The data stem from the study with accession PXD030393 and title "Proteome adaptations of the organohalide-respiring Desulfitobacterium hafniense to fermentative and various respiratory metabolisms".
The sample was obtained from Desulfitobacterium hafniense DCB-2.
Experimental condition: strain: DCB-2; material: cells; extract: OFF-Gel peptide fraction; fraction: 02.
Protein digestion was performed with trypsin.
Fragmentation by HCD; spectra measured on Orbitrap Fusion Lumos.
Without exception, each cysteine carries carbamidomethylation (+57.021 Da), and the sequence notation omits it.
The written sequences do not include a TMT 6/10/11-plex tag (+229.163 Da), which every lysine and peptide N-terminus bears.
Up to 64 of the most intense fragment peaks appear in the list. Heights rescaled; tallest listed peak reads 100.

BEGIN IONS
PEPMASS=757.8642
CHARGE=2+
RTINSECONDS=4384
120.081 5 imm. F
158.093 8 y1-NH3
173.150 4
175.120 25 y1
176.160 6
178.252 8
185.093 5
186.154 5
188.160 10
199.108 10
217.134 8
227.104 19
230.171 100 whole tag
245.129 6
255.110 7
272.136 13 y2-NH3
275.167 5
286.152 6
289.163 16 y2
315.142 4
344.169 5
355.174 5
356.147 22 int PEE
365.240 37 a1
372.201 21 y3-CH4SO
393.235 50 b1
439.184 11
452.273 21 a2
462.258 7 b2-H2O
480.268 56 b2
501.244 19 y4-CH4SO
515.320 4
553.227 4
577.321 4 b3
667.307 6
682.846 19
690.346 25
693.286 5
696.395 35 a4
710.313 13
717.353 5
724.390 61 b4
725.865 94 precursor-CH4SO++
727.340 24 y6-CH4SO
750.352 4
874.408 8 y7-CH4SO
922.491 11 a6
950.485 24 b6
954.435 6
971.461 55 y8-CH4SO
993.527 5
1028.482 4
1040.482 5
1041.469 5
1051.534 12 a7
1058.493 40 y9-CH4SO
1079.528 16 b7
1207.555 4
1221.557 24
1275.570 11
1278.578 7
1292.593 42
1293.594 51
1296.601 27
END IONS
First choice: YSPFPEEM[Oxidation]NR
Assignment confidence: 0.99
Formula: C64[13C]4H100N15[15N]O21S
Monoisotopic mass: 1513.7074 Da
Mass error: +4.2 ppm
Explained intensity: 66%
Backbone bonds with an ion: 8 of 9
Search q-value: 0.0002
Protein: UDP-N-acetylglucosamine 2-epimerase (non-hydrolyzing) (Dhaf_4822, B8FZ65)
Taxon: Desulfitobacterium hafniense
Measured neutral mass: 1513.714 Da
Stretches of unproven order: P5-E6